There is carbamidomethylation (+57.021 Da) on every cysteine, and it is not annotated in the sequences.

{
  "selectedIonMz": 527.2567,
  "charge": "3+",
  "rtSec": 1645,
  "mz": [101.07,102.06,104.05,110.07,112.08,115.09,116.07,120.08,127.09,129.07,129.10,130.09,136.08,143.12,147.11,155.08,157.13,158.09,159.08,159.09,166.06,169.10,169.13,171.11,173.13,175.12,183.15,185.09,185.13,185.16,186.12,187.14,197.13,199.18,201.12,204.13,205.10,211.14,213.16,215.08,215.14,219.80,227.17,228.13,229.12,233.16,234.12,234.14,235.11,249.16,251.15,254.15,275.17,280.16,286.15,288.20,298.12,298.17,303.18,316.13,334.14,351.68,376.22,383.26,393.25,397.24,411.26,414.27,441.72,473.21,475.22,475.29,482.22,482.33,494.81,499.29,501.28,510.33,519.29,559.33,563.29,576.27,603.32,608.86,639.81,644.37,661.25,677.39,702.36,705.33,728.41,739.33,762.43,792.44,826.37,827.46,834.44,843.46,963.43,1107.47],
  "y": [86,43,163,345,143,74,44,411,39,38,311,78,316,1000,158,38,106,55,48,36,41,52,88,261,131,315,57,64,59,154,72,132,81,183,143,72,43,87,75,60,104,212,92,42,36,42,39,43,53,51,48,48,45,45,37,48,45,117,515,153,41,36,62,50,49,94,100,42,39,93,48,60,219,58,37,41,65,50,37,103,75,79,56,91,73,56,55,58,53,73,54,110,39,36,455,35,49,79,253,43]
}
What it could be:
- GIMTTIHSYTGDQR (prob. 99%)
Modified residues: none | Theoretical neutral mass: 1578.7460 Da | Mass error: +1.4 ppm | Intensity explained: 48% | Order not shown by the fragments: G1-I2, T4-I6, G11-D12
What each peak is: 101.07 immonium Q | 104.05 immonium M | 110.07 immonium H | 136.08 immonium Y | 143.12 a2 | 158.09 y1-NH3 | 159.08 TG internal | 171.11 b2 | 175.12 y1 | 187.14 TI-CO internal | 197.13 TI-H2O internal | 215.14 TI internal | 251.15 IH internal | 286.15 y2-NH3 | 303.18 y2 | 316.13 MTT-H2O internal | 334.14 MTT internal | 473.21 y8-H2O^2 | 475.22 y4 | 482.22 y8^2 | 576.27 y5 | 639.81 y11^2 | 705.33 y12^2 | 739.33 y6 | 826.37 y7 | 963.43 y8

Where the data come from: The sample: organism: Homo sapiens; material: ancient dental calculus; protein fraction: insoluble (GuHCl). Proteolysis: trypsin.